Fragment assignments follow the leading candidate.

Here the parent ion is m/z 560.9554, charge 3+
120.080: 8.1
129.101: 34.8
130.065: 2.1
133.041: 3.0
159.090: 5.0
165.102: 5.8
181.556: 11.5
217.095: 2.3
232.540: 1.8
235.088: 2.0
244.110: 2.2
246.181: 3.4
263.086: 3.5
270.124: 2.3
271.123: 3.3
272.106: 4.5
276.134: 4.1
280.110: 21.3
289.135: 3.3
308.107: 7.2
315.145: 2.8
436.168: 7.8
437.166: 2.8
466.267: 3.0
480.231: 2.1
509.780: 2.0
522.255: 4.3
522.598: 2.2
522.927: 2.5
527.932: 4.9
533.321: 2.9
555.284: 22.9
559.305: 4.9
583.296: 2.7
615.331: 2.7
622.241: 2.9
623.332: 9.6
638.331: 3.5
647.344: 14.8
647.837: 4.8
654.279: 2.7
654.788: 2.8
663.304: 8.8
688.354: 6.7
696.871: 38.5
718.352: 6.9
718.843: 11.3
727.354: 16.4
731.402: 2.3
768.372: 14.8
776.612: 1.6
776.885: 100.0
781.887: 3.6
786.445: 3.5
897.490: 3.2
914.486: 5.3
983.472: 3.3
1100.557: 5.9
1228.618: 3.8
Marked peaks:
- y2, 246.181
- y4, 533.321
- y7^2, 466.267
- y8^2, 559.305
- y9^2, 623.332
- y10^2, 696.871
- y11^2, 776.885
- b2, 289.135
- b10^2, 718.352
- y6-17, 786.445
- y7-17, 914.486
- y9-17, 1228.618
- y10-17^2, 688.354
- y11-17^2, 768.372
- b2-18, 271.123
- b2-17, 272.106
- parent-17^3, 555.284
- FQ internal, 276.134
- C[Carbamidomethyl]F-28 internal, 280.110
- C[Carbamidomethyl]F internal, 308.107
- QW internal, 315.145
- C[Carbamidomethyl]FQ internal, 436.168
- C[Carbamidomethyl]FQW internal, 622.241
- Imm-F, 120.080
- Imm-W, 159.090
Call: KC[Carbamidomethyl]FQWQRNMRKV
Est. probability: 99%
PTMs: carbamidomethylation on C2; Elemental formula: C73H117N25O17S2; Theoretical neutral mass: 1679.8501 Da; Precursor mass error: -3.4 ppm; Cleavages seen: 7 of 11; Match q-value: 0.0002; Neutral mass: 1679.844 Da

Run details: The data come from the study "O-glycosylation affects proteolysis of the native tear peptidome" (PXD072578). Sample from Homo sapiens. Tear proteins reduced (DTT) and alkylated (IAA), passed through 10 kDa filter; filtrate peptides desalted on Strata-X SPE; nanoLC on Ultimate3000 with Orbitrap Eclipse, HCD-product-dependent ETD/EThcD; Byonic search. Protease treatment was omitted before the peptides were measured. The instrument in this experiment was Orbitrap Eclipse; ions were fragmented by HCD.